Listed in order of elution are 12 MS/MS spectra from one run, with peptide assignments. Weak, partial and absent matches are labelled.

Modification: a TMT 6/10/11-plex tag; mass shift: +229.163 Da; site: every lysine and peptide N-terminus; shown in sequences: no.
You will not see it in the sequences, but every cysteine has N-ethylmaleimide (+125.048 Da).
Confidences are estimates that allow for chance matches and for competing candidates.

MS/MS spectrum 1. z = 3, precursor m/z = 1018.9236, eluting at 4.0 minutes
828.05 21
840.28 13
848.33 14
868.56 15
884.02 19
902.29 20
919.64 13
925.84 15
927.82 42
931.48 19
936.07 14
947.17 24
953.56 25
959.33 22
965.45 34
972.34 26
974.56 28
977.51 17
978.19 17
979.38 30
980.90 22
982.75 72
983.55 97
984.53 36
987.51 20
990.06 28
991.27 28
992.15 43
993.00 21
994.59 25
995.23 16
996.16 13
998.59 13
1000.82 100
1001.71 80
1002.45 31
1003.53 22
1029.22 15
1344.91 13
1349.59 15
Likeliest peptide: none found

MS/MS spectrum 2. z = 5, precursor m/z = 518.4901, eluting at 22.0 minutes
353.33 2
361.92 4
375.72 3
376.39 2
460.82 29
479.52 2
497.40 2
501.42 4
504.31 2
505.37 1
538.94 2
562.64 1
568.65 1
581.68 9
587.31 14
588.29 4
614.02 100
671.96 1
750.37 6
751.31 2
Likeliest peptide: DQNYPGAIAIHHPNVAEKR, probability 0.90
Labelled peaks: 538.94: y12³⁺; 581.68: y14³⁺ +GA; 614.02: y15³⁺ +P; 587.31: b3 +DQN; 750.37: b4 +Y; 588.29: b3 isotope; 751.31: b4 isotope

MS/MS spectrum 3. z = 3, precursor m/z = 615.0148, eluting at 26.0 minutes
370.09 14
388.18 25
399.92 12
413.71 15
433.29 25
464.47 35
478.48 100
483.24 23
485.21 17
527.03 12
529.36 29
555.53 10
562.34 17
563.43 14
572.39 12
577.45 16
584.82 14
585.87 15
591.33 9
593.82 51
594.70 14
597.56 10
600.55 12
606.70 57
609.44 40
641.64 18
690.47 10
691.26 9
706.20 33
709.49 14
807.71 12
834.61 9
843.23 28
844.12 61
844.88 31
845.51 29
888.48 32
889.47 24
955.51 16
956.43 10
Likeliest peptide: unknown

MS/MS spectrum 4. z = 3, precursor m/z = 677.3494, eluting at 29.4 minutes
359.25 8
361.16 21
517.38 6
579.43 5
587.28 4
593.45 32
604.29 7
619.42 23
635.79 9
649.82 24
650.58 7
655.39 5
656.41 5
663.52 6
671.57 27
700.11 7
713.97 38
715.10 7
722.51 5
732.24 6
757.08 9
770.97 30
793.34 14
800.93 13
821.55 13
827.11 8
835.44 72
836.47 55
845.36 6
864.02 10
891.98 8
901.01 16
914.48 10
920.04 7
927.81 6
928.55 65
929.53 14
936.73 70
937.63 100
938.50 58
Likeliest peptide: not identified

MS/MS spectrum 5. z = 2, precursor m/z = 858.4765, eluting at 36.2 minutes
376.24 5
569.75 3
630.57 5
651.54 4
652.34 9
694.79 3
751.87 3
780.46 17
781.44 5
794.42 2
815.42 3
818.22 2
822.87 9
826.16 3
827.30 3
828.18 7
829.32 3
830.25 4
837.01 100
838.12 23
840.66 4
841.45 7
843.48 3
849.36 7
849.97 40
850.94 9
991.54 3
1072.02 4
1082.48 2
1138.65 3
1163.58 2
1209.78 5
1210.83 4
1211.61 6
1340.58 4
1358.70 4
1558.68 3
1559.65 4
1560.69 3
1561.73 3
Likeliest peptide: unknown

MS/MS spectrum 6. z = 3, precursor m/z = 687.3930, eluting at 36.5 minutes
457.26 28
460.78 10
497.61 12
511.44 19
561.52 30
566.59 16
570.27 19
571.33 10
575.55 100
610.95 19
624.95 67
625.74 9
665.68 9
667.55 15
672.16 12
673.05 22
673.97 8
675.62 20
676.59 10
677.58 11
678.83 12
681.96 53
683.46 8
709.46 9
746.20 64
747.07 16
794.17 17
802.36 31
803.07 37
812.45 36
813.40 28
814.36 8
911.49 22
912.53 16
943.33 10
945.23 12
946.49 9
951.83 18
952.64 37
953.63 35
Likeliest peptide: unknown

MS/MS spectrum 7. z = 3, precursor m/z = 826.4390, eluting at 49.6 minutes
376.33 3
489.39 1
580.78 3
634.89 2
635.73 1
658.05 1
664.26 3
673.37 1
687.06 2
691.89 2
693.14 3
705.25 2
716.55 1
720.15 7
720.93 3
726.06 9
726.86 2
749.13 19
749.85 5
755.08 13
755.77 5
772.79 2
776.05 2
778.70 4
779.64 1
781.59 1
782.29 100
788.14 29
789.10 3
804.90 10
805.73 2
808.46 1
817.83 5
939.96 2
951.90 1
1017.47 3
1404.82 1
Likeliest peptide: VSSDNVADLHDKYSSVSVP, probability 0.60 / none of these, probability 0.40
Labelled peaks: 1017.47: b8; 580.78: b12³⁺; 664.26: b14³⁺ +YS; 693.14: b15³⁺ +S; 726.06: b16³⁺ +V; 755.08: b17³⁺ +S; 749.13: b17-H2O³⁺; 782.29: b18-H2O³⁺; 788.14: b18³⁺ or y12²⁺

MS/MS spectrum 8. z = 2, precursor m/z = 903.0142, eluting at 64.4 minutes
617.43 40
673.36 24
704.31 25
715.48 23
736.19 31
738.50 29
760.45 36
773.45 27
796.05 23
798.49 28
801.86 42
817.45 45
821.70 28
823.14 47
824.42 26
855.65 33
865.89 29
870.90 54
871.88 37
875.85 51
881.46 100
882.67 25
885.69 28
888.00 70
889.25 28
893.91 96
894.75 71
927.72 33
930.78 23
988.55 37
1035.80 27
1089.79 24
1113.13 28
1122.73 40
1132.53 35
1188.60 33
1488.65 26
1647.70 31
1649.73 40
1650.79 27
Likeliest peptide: none found

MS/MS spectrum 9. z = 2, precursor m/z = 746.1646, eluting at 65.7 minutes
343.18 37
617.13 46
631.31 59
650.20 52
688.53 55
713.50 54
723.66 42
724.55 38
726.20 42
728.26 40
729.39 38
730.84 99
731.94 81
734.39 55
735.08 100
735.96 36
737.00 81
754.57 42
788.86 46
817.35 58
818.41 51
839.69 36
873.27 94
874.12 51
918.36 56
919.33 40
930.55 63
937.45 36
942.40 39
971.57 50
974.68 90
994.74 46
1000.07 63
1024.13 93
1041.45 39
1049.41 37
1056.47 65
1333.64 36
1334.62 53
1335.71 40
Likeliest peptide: not identified

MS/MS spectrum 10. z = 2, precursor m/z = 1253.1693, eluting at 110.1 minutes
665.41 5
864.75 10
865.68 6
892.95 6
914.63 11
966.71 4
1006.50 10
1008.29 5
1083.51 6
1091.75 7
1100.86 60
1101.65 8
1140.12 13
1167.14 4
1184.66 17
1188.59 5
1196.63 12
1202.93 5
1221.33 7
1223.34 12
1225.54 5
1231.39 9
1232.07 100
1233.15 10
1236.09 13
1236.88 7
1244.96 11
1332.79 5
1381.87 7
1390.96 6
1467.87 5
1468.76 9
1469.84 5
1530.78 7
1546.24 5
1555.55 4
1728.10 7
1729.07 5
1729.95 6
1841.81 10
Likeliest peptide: not identified

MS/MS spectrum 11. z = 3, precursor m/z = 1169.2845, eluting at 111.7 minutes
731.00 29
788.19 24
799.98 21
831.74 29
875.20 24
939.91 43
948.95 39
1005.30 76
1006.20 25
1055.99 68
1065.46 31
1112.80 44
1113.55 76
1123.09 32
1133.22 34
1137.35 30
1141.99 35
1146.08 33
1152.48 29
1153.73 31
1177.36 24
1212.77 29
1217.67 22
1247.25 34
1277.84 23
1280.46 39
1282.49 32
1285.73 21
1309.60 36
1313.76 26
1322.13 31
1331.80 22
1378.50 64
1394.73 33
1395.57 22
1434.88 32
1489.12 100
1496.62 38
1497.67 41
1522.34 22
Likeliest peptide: no peptide assigned

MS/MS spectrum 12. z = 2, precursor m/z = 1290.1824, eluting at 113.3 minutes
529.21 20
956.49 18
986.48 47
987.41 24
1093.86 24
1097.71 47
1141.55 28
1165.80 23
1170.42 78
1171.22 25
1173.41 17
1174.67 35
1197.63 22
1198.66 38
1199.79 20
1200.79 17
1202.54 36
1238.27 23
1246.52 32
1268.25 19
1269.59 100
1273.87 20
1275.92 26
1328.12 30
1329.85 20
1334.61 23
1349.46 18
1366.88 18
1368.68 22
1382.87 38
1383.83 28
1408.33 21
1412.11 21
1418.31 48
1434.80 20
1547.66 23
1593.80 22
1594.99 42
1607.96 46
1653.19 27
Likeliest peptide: no peptide assigned

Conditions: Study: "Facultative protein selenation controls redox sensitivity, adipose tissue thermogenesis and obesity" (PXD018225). Species of origin: Mus musculus. Cleaved with trypsin. Instrument: LTQ Orbitrap Velos; fragmentation: CID. Expect fragment mass errors of up to 0.5 m/z.